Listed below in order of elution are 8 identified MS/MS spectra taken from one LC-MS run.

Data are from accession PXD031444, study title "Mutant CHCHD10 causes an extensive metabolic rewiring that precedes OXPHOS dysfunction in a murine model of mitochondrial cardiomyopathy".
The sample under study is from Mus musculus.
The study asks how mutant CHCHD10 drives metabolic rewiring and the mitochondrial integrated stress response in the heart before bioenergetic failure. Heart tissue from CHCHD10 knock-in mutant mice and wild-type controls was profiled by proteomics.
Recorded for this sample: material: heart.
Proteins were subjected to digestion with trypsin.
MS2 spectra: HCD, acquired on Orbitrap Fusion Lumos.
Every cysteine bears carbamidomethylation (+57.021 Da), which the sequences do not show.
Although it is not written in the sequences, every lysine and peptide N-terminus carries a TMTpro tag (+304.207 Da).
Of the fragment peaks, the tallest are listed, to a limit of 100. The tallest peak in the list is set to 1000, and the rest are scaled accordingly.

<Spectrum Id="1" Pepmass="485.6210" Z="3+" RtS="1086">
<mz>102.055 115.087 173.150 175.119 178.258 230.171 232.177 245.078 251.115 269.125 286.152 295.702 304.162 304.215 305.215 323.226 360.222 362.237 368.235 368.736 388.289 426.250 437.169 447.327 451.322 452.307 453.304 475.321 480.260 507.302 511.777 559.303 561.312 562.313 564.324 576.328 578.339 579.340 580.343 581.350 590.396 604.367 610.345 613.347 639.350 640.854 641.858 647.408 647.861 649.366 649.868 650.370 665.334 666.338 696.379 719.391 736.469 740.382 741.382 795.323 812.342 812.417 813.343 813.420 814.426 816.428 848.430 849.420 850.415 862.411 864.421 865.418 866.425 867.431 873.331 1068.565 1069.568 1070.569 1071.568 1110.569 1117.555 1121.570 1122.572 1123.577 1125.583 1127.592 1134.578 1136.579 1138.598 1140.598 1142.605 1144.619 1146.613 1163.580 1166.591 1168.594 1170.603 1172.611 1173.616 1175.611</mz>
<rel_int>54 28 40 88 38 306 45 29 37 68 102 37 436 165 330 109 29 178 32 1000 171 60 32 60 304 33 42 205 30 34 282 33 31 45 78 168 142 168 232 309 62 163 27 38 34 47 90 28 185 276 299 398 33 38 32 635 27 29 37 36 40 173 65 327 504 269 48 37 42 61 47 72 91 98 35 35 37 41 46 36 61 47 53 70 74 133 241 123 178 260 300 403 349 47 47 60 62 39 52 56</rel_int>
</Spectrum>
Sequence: GLEDERK
Certainty: firm
Backbone bonds with an ion: 6 of 6
Measured neutral mass: 1453.841 Da
Fragment assignments: 451.32 [y1]; 304.22 [y2^2]; 736.47 [y3]; 368.74 [y3^2]; 426.25 [y4^2]; 362.24 [b1]; 475.32 [b2]; 604.37 [b3]; 719.39 [b4]; 848.43 [b5]; 590.40 [y2-17]; 295.70 [y2-17^2]; 360.22 [y3-17^2]; 447.33 [a2]; 102.06 [imm(E)]; 305.22 [whole tag]

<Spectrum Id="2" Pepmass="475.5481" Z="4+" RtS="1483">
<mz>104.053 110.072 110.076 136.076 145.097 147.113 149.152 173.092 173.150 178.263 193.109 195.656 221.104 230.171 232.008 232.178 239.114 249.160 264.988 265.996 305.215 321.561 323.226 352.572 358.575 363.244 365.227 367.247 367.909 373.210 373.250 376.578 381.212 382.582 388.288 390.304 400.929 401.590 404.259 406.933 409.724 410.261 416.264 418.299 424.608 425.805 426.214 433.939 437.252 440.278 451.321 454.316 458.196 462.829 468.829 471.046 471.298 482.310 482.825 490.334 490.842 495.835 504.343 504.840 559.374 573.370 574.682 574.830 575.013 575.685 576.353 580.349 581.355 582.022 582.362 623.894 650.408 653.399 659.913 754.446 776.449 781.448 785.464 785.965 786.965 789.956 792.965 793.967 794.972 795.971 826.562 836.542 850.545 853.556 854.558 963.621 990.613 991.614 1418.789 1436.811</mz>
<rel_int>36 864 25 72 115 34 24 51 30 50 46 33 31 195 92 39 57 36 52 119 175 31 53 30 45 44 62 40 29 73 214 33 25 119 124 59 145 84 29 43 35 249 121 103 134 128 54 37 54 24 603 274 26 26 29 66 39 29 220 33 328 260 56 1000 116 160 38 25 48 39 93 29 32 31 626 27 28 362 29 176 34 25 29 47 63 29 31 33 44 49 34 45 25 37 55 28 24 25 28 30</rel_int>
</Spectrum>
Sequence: IKGTHTAMK
Certainty: firm
Backbone bonds with an ion: 8 of 8
Measured neutral mass: 1898.163 Da
Fragment assignments: 451.32 [y1]; 582.36 [y2]; 653.40 [y3]; 754.45 [y4]; 418.30 [b1]; 425.81 [b2^2]; 454.32 [b3^2]; 504.84 [b4^2]; 573.37 [b5^2]; 382.58 [b5^3]; 623.89 [b6^2]; 416.26 [b6^3]; 437.25 [y5-18^2]; 495.84 [b4-18^2]; 650.41 [b7-18^2]; 390.30 [a1]; 471.05 [p-18^4]; 145.10 [int TA-28]; 173.09 [int TA]; 221.10 [int TH-18]; 239.11 [int TH]; 490.33 [int KG]; 104.05 [imm(M)]; 110.07 [imm(H)]; 305.22 [whole tag]; 471.30 [p-18^4 13C]

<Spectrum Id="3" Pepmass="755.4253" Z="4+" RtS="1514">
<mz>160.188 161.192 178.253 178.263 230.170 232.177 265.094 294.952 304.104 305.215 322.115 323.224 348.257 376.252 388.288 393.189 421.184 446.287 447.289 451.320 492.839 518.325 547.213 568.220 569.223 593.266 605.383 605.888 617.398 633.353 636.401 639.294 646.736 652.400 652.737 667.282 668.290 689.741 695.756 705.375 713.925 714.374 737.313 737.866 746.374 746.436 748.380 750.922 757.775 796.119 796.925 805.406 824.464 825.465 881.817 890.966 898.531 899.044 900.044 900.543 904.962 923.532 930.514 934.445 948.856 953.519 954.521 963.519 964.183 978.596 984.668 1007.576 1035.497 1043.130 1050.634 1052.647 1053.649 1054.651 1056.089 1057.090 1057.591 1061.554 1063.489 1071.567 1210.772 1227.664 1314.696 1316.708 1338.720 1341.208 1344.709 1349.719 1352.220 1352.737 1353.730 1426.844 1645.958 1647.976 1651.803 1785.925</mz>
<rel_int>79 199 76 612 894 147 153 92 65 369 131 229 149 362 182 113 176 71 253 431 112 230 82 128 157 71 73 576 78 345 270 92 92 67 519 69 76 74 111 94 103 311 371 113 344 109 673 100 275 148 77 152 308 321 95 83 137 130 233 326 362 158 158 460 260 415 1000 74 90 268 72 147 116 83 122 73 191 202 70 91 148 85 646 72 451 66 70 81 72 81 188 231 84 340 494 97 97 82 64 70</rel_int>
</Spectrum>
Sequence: AAADDGEEPKSEPETKK
Certainty: firm
Backbone bonds with an ion: 12 of 16
Measured neutral mass: 3017.672 Da
Fragment assignments: 451.32 [y1]; 984.67 [y3]; 492.84 [y3^2]; 1210.77 [y5]; 605.89 [y5^2]; 1426.84 [y7]; 713.93 [y7^2]; 978.60 [y9^2]; 652.74 [y9^3]; 1043.13 [y10^2]; 695.76 [y10^3]; 757.78 [y12^3]; 796.12 [y13^3]; 881.82 [y16^3]; 376.25 [b1]; 447.29 [b2]; 518.33 [b3]; 633.35 [b4]; 748.38 [b5]; 805.41 [b6]; 934.45 [b7]; 1063.49 [b8]; 796.93 [b10^2]; 904.96 [b12^2]; 348.26 [a1]; 1035.50 [a8]; 750.92 [p-18^4]; 617.40 [int PKS]; 746.44 [int EPKS]; 305.22 [whole tag]

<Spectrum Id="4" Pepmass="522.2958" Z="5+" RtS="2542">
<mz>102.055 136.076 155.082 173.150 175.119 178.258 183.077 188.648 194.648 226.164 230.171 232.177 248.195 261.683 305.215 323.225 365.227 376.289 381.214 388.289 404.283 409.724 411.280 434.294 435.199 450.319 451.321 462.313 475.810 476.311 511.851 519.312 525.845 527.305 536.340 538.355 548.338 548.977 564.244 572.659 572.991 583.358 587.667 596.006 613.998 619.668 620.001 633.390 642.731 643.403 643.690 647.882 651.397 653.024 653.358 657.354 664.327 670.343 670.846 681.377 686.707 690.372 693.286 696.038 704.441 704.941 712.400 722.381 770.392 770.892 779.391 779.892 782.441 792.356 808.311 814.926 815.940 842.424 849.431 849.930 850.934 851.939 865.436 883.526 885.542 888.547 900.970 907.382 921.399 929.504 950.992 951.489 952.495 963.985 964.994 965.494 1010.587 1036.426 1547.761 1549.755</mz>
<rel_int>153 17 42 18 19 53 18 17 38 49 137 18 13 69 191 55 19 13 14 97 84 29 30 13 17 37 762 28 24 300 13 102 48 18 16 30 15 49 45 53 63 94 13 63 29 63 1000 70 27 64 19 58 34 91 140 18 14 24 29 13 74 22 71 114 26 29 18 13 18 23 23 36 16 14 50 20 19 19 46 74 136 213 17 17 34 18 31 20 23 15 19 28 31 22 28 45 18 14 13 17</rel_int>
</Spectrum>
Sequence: VDKVDEERYDVEAK
Certainty: firm
Backbone bonds with an ion: 12 of 13
Measured neutral mass: 2606.443 Da
Fragment assignments: 451.32 [y1]; 226.16 [y1^2]; 261.68 [y2^2]; 651.40 [y3]; 657.35 [y8^2]; 779.39 [y10^2]; 404.28 [b1]; 519.31 [b2]; 476.31 [b3^2]; 525.85 [b4^2]; 583.36 [b5^2]; 647.88 [b6^2]; 712.40 [b7^2]; 527.31 [b8^3]; 929.50 [b10^2]; 620.00 [b10^3]; 653.02 [b11^3]; 696.04 [b12^3]; 434.29 [y1-17]; 633.39 [y3-18]; 770.39 [y10-18^2]; 376.29 [a1]; 435.20 [int RYD]; 548.34 [int DK]; 564.24 [int ERYD]; 102.06 [imm(E)]; 136.08 [imm(Y)]; 305.22 [whole tag]; 653.36 [b11^3 13C]; 770.89 [y10-18^2 13C]; 779.89 [y10^2 13C]

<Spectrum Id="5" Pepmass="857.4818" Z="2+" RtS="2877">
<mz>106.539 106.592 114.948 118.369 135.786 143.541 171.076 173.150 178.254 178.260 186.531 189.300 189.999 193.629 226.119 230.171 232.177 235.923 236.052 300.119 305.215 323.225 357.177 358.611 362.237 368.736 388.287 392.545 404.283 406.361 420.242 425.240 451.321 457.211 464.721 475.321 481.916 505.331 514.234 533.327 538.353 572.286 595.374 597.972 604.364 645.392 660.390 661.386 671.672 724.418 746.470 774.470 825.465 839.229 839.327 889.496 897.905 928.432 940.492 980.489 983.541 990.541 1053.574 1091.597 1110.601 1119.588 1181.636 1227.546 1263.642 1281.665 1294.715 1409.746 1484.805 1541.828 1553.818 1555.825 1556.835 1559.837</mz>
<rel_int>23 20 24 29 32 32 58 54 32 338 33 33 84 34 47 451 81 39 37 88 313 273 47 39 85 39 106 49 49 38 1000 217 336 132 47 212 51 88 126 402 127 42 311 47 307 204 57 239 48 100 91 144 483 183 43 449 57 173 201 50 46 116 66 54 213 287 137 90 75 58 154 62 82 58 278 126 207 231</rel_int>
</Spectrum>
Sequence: DIAGLDTEGSK
Certainty: firm
Backbone bonds with an ion: 10 of 10
Measured neutral mass: 1712.949 Da
Fragment assignments: 451.32 [y1]; 538.35 [y2]; 595.37 [y3]; 724.42 [y4]; 825.47 [y5]; 940.49 [y6]; 1053.57 [y7]; 1110.60 [y8]; 1181.64 [y9]; 1294.72 [y10]; 420.24 [b1]; 533.33 [b2]; 604.36 [b3]; 661.39 [b4]; 774.47 [b5]; 889.50 [b6]; 990.54 [b7]; 1119.59 [b8]; 1263.64 [b10]; 505.33 [a2]; 746.47 [a5]; 1091.60 [a8]; 357.18 [int AGLD]; 305.22 [whole tag]

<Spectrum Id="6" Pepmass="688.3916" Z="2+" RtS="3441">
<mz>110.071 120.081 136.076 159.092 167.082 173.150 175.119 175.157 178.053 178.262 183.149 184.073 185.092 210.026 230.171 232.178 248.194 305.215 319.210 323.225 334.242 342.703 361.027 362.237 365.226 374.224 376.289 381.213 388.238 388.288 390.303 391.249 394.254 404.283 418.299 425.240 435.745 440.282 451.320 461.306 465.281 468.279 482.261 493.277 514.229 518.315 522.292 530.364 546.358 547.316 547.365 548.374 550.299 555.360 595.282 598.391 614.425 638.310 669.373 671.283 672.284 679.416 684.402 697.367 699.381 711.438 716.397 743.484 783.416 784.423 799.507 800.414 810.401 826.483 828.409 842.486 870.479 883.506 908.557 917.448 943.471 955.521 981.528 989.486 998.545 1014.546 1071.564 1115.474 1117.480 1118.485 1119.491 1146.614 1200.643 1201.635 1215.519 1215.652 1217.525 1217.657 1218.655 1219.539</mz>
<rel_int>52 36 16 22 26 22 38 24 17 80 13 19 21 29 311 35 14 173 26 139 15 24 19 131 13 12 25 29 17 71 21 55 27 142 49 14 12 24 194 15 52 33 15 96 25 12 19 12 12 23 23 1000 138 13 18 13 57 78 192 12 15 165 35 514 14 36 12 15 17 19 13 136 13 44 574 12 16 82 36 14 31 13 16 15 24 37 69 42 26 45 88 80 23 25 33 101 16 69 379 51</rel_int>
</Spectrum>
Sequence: GMGFMPK
Certainty: firm
Backbone bonds with an ion: 6 of 6
Measured neutral mass: 1374.769 Da
Fragment assignments: 451.32 [y1]; 548.37 [y2]; 679.42 [y3]; 826.48 [y4]; 883.51 [y5]; 1014.55 [y6]; 362.24 [b1]; 493.28 [b2]; 550.30 [b3]; 697.37 [b4]; 828.41 [b5]; 530.36 [y2-18]; 810.40 [b5-18]; 334.24 [a1]; 465.28 [a2]; 669.37 [a4]; 800.41 [a5]; 120.08 [imm(F)]; 305.22 [whole tag]

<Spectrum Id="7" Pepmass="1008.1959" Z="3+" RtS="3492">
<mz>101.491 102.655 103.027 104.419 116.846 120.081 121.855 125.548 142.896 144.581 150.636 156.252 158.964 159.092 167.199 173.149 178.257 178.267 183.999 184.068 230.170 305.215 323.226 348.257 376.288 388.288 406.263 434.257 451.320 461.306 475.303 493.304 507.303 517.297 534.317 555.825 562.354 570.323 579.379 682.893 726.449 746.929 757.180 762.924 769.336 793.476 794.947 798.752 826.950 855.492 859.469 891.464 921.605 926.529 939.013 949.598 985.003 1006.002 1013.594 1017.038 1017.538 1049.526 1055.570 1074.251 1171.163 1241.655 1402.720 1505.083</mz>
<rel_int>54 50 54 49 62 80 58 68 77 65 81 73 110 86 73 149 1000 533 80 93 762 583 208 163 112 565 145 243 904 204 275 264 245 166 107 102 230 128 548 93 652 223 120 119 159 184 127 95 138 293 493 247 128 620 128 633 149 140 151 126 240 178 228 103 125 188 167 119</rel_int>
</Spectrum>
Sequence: EM(ox)KPPTSQEEWEAEFQK
Certainty: firm
Backbone bonds with an ion: 11 of 16
Measured neutral mass: 3021.566 Da
Fragment assignments: 451.32 [y1]; 579.38 [y2]; 726.45 [y3]; 855.49 [y4]; 926.53 [y5]; 1055.57 [y6]; 1241.66 [y7]; 434.26 [b1]; 1013.59 [b3]; 507.30 [b3^2]; 555.83 [b4^2]; 826.95 [b9^2]; 891.46 [b10^2]; 562.35 [y2-17]; 517.30 [b2-64]; 949.60 [b3-64]; 406.26 [a1]; 120.08 [imm(F)]; 159.09 [imm(W)]; 305.22 [whole tag]

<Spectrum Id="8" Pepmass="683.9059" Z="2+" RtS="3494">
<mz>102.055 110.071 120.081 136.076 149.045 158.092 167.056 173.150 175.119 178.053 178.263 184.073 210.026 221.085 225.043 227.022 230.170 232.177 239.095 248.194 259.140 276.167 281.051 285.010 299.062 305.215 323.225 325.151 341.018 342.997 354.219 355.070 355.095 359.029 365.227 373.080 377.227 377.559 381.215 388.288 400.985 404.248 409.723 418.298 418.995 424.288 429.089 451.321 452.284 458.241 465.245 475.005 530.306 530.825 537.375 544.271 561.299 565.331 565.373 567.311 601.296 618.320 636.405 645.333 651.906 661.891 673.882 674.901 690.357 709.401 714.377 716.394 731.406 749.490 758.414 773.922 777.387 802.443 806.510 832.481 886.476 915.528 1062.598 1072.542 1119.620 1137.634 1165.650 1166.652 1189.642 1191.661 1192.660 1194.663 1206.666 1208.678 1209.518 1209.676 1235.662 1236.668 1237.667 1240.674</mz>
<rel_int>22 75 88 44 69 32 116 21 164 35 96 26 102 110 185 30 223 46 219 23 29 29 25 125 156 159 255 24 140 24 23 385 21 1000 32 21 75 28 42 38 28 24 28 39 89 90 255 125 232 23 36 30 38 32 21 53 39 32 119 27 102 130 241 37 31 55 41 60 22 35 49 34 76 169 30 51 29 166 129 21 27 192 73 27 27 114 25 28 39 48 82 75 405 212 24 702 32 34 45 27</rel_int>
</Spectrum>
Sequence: FIAIGPSTTR
Certainty: firm
Backbone bonds with an ion: 7 of 9
Measured neutral mass: 1365.797 Da
Fragment assignments: 175.12 [y1]; 276.17 [y2]; 561.30 [y5]; 618.32 [y6]; 731.41 [y7]; 802.44 [y8]; 915.53 [y9]; 452.28 [b1]; 565.37 [b2]; 636.41 [b3]; 749.49 [b4]; 806.51 [b5]; 158.09 [y1-17]; 259.14 [y2-17]; 544.27 [y5-17]; 601.30 [y6-17]; 714.38 [y7-17]; 424.29 [a1]; 537.38 [a2]; 674.90 [p-18^2]; 120.08 [imm(F)]; 305.22 [whole tag]